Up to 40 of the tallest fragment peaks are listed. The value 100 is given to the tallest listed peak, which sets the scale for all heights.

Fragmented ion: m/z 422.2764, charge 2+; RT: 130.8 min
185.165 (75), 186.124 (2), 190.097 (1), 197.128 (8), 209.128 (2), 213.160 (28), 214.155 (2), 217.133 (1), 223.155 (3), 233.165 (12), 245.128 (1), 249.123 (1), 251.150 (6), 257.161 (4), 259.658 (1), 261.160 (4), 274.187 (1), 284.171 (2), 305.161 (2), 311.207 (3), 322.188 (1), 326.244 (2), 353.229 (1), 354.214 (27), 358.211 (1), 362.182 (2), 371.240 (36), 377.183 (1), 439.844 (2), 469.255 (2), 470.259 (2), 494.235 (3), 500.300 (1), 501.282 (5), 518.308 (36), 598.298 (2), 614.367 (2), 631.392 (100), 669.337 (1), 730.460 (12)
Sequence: LVLFPVR
Reliability: 99%
Modifications: none
Formula: C42H70N10O8
Calculated mass: 842.5378 Da
Mass error: +0.5 ppm
Explained intensity: 90%
Bond coverage: 5 of 6
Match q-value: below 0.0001
Protein match: UDP-N-acetylglucosamine--N-acetylmuramyl-(pentapeptide) pyrophosphoryl-undecaprenol N-acetylglucosamine transferase (murG, Q8KGD4)
Taxon: Chlorobaculum tepidum
Order taken from the database: V6-R7
Peak assignments:
ion	m/z
y2	274.187
y3	371.240
y4	518.308
y4^2	259.658
y5	631.392
y6	730.460
b2	213.160
b3	326.244
y2-17	257.161
y3-18	353.229
y3-17	354.214
y4-18	500.300
y4-17	501.282
y5-17	614.367
a2	185.165
internal-PV	197.128
internal-FP-28	217.133
internal-LF-28	233.165
internal-FP	245.128
internal-LF	261.160
internal-LFP	358.211

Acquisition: Sample origin: Chlorobaculum tepidum TLS. Conditions of this sample: material: whole cell lysate; time: 40 hours post incubation. The protease used was trypsin. The method of fragmentation was HCD.